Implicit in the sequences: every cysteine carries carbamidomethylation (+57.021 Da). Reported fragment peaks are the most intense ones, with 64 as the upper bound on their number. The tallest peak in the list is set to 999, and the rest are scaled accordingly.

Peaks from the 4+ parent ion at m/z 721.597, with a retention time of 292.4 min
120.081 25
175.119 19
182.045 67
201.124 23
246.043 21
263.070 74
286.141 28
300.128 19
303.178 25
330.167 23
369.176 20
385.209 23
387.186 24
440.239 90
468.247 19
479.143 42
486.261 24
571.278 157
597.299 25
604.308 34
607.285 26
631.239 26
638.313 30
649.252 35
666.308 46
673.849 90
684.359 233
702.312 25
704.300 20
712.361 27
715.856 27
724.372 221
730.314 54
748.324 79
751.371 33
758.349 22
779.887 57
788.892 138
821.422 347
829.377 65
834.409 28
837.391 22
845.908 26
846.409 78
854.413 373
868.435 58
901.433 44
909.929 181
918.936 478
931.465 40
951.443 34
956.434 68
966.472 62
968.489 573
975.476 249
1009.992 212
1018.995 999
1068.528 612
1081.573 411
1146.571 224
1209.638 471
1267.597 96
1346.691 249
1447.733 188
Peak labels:
mz,ion
175.119,y1 +R
303.178,y2 +Q
440.239,y3 +H
571.278,y4 +M
286.141,y4^2
684.359,y5 +L
821.422,y6 +H
968.489,y7 +F
1081.573,y8 +I
1209.638,y9 +Q
1346.691,y10 +H
673.849,y10^2
1447.733,y11 +T
724.372,y11^2
788.892,y12^2 +E
854.413,y13^2 +M
918.936,y14^2 +E
975.476,y15^2 +L
1018.995,y16^2 +S
1068.528,y17^2 +V
1146.571,y19^2 +GV
263.070,b2 +DM[+15.9949]
479.143,b4 +TD
649.252,b6 +LG
748.324,b7 +V
715.856,y11-NH3^2
779.887,y12-H2O^2
845.908,y13-NH3^2
909.929,y14-H2O^2
966.472,y15-H2O^2
1009.992,y16-H2O^2
631.239,b6-H2O
730.314,b7-H2O
829.377,b8-H2O
201.124,int SL
330.167,int TDL
385.209,int DLGV
387.186,int TDLG
120.081,imm. F
Likeliest peptide: DM[+15.9949]TDLGVVSLEMETHQIFHLMHQR (confidence 99%)
Modified residues: oxidation on M2
Formula: C123H195N35O39S3
Calculated monoisotopic mass: 2882.3514 Da
Share of listed intensity explained: 89%
Cleavages seen: 21 of 23
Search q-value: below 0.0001
Protein: Phosphorylase family protein (BN1205_094720, A0A0F7V4E5)
Residues: 216-239
Neutral mass: 2882.359 Da

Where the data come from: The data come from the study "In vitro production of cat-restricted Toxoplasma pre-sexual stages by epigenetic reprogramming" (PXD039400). Species listed for the study: Homo sapiens and Toxoplasma gondii RH. Digestion: trypsin. MS used: Q Exactive HF.